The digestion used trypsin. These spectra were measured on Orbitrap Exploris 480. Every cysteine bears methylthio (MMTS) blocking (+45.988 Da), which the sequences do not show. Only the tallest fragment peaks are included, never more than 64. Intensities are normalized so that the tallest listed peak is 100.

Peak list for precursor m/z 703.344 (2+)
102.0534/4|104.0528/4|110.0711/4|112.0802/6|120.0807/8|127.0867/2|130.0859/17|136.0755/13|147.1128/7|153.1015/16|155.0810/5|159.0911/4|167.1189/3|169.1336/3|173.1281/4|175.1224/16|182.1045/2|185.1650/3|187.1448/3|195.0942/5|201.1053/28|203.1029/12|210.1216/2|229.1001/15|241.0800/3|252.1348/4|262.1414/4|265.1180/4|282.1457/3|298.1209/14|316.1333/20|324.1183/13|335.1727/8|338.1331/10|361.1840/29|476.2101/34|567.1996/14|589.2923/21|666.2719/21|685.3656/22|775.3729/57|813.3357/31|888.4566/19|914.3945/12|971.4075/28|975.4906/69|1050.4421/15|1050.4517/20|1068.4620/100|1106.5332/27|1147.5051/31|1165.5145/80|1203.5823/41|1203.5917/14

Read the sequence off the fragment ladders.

The precursor at m/z 703.344, charge 2+, has a neutral mass of 1404.673 Da.

y ladder from the C-terminus, baseline water + proton = 19.018:
y? 361.1840: +342.1662 = tentatively R + W, order unknown
y? 476.2101: +115.0261 = tentatively D
y? 589.2923: +113.0822 = L/I
y? 775.3729: +186.0806 = W
y? 888.4566: +113.0837 = L/I
y? 975.4906: +87.0340 = S
y? 1106.5332: +131.0426 = M
y? 1203.5823: +97.0491 = P
MH+ - last y ion: 202.10 = tentatively T + T

Result: <202.10>PMSLWL<115.0261><342.1662>, incomplete where a mass is shown. L is written for L/I.

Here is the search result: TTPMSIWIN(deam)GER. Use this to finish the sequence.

202.10: TT, 202.095 by calculation
115.0261: N(deam), 115.027 by calculation
342.1662: GER, 342.165 by calculation
Whole peptide: calculated 1404.671 Da, measured 1404.673.

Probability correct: 0.99
Ion assignments:
* 975.4906 = y8
* 775.3729 = y6
* 1203.5823 = y10
* 476.2101 = y4
* 361.1840 = y3
* 1106.5332 = y9
* 589.2923 = y5
* 316.1333 = int(PMS)
* 888.4566 = y7
* 298.1209 = int(PMS-H2O)
* 203.1029 = b2
* 104.0528 = imm. M
* 159.0911 = imm. W
* 282.1457 = b3-H2O